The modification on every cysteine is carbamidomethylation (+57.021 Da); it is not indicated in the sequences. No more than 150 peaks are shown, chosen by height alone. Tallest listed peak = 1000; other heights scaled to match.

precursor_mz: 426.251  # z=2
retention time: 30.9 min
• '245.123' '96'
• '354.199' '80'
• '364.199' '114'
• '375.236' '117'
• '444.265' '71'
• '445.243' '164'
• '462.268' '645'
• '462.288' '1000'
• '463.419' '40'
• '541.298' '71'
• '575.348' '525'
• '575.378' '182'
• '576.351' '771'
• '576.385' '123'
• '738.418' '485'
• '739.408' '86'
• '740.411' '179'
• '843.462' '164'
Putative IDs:
1. IYLSLSR - 0.99
Formula: C39H66N10O11
Intensity explained: 43%
Backbone bonds with an ion: 4 of 6
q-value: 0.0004
Protein match: Pantothenate kinase (coaA, Q57AH1)
Neutral mass: 850.487 Da
Stretches of unproven order: L5-R7
Explained peaks: 245.123 -> y2-NH3, 375.236 -> y3, 444.265 -> y4-H2O, 445.243 -> y4-NH3, 462.268 -> y4, 575.348 -> y5, 738.418 -> y6

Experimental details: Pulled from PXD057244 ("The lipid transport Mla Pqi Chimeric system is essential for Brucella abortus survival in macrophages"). The material is from Brucella abortus. The digest was prepared with trypsin. Spectrometer: timsTOF Pro.